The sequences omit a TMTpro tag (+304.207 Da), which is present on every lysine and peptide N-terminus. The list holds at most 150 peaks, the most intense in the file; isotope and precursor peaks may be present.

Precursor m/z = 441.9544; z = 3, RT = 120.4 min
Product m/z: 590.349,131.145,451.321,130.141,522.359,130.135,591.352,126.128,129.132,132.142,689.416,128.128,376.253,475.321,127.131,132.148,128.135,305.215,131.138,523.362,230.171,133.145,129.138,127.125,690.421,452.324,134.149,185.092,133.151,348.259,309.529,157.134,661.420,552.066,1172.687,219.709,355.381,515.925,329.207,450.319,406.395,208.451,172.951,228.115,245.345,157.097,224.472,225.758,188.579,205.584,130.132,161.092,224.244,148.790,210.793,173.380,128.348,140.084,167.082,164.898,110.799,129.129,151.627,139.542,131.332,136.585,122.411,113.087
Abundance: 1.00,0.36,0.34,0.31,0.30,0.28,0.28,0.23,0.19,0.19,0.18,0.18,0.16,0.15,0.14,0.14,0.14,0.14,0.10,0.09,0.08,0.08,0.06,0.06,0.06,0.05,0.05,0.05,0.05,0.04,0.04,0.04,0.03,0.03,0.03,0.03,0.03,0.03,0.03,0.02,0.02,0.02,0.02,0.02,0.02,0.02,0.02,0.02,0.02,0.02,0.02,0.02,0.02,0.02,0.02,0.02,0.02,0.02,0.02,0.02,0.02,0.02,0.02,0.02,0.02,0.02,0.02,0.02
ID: AVDVLAK (prob. 98%)
Modifications: only the fixed ones
Theoretical neutral mass: 1322.8419 Da
Precursor mass error: -0.4 ppm
Bond coverage: 6 of 6
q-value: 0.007
Source protein: Monofunctional C1-tetrahydrofolate synthase, mitochondrial (Mthfd1l, Q3V3R1)
Location: 372-378
Observed mass: 1322.841 Da
Residues the ladder does not order: none
Identified fragments: tag reporter at 126.13 | tag reporter at 127.13 | tag reporter at 127.13 | tag reporter at 128.13 | tag reporter at 128.14 | tag reporter at 129.13 | tag reporter at 129.13 | tag reporter at 129.14 | tag reporter at 130.13 | tag reporter at 130.14 | tag reporter at 130.14 | tag reporter at 131.14 | tag reporter at 131.15 | tag reporter at 132.14 | tag reporter at 132.15 | tag reporter at 133.15 | tag reporter at 133.15 | tag reporter at 134.15 | tag ion at 305.22 | a1+ at 348.26 | b1+ at 376.25 | y1+ at 451.32 | y1+ M+1 at 452.32 | b2+ at 475.32 | y2+ at 522.36 | y2+ M+1 at 523.36 | b3+ at 590.35 | b3+ M+1 at 591.35 | a4+ at 661.42 | b4+ at 689.42 | b4+ M+1 at 690.42

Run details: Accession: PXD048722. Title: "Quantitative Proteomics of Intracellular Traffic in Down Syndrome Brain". Organism of origin: Mus musculus. Recorded for this sample: strain: Ts65Dn x B6C3F1 offspring; material: cerebral cortex synaptic fraction; extract: Triton-insoluble synaptic fraction. Digest: trypsin. Measured on Orbitrap Fusion.